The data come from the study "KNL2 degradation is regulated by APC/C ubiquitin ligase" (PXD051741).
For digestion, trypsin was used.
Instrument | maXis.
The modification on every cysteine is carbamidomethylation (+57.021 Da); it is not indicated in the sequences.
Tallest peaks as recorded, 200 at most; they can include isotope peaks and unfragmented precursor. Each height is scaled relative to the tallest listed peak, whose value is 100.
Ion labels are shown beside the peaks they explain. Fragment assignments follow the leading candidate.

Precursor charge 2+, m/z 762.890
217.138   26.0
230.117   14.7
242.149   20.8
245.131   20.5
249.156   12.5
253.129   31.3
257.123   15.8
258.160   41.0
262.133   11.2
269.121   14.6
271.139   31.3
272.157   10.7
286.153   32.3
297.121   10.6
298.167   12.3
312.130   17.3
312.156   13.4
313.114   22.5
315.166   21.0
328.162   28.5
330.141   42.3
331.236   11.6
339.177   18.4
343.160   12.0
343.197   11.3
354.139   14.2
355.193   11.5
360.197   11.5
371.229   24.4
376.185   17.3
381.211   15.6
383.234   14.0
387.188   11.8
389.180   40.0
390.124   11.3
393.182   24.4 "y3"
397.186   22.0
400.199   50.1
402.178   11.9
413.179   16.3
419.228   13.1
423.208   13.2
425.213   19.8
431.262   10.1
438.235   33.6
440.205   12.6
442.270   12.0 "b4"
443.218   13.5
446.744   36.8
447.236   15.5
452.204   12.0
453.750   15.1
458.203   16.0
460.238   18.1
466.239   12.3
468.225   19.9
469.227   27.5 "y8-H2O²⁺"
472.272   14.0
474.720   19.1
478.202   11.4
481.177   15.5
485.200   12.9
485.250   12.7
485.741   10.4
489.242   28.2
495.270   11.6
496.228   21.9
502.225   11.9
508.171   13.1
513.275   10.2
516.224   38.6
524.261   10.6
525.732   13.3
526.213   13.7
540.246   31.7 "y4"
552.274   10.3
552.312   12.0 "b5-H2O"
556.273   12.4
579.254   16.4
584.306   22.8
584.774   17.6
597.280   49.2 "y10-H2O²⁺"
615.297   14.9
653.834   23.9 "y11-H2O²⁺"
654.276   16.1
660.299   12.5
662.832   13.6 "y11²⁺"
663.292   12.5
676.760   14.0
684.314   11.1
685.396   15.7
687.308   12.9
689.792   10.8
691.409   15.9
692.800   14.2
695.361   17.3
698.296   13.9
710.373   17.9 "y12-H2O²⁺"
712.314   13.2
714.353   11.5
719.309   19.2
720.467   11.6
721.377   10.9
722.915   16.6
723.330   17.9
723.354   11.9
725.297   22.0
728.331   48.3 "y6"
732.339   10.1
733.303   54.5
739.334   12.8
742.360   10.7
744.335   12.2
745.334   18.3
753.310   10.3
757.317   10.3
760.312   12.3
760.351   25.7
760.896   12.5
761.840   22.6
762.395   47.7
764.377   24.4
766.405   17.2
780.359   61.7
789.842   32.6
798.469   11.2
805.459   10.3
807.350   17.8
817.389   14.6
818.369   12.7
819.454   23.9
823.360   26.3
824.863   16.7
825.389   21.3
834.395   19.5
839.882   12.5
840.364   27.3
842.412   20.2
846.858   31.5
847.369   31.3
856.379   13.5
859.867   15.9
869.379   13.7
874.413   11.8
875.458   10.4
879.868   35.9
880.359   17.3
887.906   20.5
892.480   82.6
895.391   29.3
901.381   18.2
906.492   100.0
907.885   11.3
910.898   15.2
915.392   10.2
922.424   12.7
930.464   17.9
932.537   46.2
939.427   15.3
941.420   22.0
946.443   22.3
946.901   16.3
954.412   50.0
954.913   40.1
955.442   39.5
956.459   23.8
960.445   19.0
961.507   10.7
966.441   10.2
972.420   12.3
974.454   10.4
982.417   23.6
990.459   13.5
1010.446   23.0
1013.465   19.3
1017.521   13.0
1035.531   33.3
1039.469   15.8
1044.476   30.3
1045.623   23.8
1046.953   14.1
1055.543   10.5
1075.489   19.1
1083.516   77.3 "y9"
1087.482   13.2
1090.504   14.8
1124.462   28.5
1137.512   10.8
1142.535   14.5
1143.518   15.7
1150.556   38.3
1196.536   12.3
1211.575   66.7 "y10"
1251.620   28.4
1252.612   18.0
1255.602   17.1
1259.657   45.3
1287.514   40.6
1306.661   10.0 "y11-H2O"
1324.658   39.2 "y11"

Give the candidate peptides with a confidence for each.
- SIIQQNITSFMDK | 0.99

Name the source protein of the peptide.
Neurofilament light protein (At5g25070, Q8L4Q6), residues 548 to 560 (shared; other genes: 3).

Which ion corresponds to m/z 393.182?
The signal at m/z 393.182 is annotated y3: the last 3 residues (MDK), charge 1+.